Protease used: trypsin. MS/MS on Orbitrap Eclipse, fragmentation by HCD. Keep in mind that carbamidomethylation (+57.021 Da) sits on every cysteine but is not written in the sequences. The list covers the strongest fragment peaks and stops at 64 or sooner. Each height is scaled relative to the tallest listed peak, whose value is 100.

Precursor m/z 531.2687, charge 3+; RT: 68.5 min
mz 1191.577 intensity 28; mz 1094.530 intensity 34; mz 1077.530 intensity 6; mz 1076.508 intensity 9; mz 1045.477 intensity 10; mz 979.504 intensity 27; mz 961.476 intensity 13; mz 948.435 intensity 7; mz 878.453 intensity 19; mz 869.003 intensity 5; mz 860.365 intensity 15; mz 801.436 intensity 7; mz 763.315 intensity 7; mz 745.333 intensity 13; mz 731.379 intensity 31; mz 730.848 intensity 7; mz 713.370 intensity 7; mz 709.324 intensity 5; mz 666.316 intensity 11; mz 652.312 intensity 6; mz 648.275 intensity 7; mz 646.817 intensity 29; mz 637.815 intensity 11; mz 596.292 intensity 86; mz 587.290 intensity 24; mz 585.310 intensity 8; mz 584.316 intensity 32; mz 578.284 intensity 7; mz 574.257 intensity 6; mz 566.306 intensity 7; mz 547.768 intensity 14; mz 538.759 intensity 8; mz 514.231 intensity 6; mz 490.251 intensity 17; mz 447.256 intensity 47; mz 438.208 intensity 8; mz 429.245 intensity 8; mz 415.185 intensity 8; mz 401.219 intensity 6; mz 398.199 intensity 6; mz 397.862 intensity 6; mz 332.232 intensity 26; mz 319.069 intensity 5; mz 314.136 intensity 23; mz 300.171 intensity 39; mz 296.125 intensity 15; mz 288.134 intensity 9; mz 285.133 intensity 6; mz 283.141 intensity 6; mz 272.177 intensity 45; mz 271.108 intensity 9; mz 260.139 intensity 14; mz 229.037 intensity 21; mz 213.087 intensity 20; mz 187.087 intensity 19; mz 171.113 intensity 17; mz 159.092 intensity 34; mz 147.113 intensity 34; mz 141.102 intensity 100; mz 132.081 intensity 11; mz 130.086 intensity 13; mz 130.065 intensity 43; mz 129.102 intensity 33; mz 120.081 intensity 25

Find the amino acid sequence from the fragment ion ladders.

A neutral mass of 1590.784 Da follows from the precursor at m/z 531.2687 with charge 3+.

Take water plus a proton (19.018) as the start and read the y series from the C-terminus:
y1 147.113: +128.095 = K
y3 332.232: +185.119 = a gap that could be G + K
y4 447.256: +115.024 = a mass that would fit D
y5 584.316: +137.060 = H
y6 731.379: +147.063 = F
y7 878.453: +147.074 = F
y8 979.504: +101.051 = T
y9 1094.530: +115.026 = D
y10 1191.577: +97.047 = P
From: last y ion; to: whole peptide (MH+); difference: 400.21 = residues left unassigned

The b ladder begins at 1.007 (a proton) and is read from the N-terminus:
b2 300.171: +299.164 = a gap that could be L/I + W
b3 401.219: +101.048 = T

Partial sequence: [299.164 Da]TPDTFFH[115.024 Da][185.119 Da]K.

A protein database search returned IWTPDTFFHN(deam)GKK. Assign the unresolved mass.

299.164 = IW (calculated 299.163)
115.024 = N(deam) (calculated 115.027)
185.119 = GK (calculated 185.116)
The peptide's calculated mass is 1590.783 Da.

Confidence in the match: confident
Fragment ions: 147.11 [y1+], 332.23 [y3+], 447.26 [y4+], 584.32 [y5+], 731.38 [y6+], 878.45 [y7+], 979.50 [y8+], 490.25 [y8++], 1094.53 [y9+], 547.77 [y9++], 1191.58 [y10+], 596.29 [y10++], 397.86 [y10+++], 646.82 [y11++], 300.17 [b2+], 401.22 [b3+], 129.10 [y1-H2O+], 130.09 [y1-NH3+], 429.25 [y4-H2O+], 961.48 [y8-H2O+], 1076.51 [y9-H2O+], 538.76 [y9-H2O++], 587.29 [y10-H2O++], 637.82 [y11-H2O++], 730.85 [y12-H2O++], 272.18 [a2+], 213.09 [int PD], 260.14 [int WT-CO], 285.13 [int FH], 288.13 [int WT], 296.13 [int TPD-H2O], 314.14 [int TPD], 415.19 [int TPDT], 438.21 [int HN(deam)GK], 745.33 [int PDTFFH], 120.08 [Imm-F], 159.09 [Imm-W], 398.20 [y10+++ isotope]